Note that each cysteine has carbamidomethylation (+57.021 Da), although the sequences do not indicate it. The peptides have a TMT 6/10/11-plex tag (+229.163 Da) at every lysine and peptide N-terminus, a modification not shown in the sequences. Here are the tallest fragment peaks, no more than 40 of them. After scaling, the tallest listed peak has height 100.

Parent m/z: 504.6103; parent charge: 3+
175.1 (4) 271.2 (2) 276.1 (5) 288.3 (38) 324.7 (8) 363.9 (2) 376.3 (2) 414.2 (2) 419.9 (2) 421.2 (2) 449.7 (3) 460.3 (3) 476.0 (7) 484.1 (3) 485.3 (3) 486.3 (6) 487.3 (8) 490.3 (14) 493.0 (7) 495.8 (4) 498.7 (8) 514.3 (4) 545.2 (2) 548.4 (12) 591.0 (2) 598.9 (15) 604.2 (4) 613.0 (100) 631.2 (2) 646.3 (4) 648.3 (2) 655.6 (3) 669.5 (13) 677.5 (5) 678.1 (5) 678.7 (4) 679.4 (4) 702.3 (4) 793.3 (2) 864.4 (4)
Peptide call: FRDAFTQELR
Confidence: 99%
Calculated mass: 1510.8095 Da
Bond coverage: 8 of 9
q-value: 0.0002
Organism: Homo sapiens
Order not fixed by the main ion series: F1-R2
Labelled peaks:
175.1 (4) [y1] 271.2 (2) [unassigned] 276.1 (5) [unassigned] 288.3 (38) [y2] 324.7 (8) [b3++] 363.9 (2) [unassigned] 376.3 (2) [unassigned] 414.2 (2) [unassigned] 419.9 (2) [unassigned] 421.2 (2) [unassigned] 449.7 (3) [unassigned] 460.3 (3) [unassigned] 476.0 (7) [unassigned] 484.1 (3) [unassigned] 485.3 (3) [unassigned] 486.3 (6) [unassigned] 487.3 (8) [unassigned] 490.3 (14) [y8++] 493.0 (7) [unassigned] 495.8 (4) [unassigned] 498.7 (8) [unassigned] 514.3 (4) [unassigned] 545.2 (2) [y4] 548.4 (12) [b7++] 591.0 (2) [unassigned] 598.9 (15) [unassigned] 604.2 (4) [unassigned] 613.0 (100) [b8++] 631.2 (2) [unassigned] 646.3 (4) [y5] 648.3 (2) [b3] 655.6 (3) [unassigned] 669.5 (13) [b9++] 677.5 (5) [unassigned] 678.1 (5) [unassigned] 678.7 (4) [unassigned] 679.4 (4) [unassigned] 702.3 (4) [b4-NH3] 793.3 (2) [y6] 864.4 (4) [y7]

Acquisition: The sample derives from Homo sapiens. Recorded for this sample: run type: fraction series; material: hiPSC-derived pancreatic endocrine cells and adult pancreatic islets (mixed in TMT pool); extract: basic pH reversed-phase peptide fraction. Protease used: trypsin. Instrument used: Orbitrap Fusion. Fragmentation used: CID. MS2 resolution: low (0.5 m/z tolerance).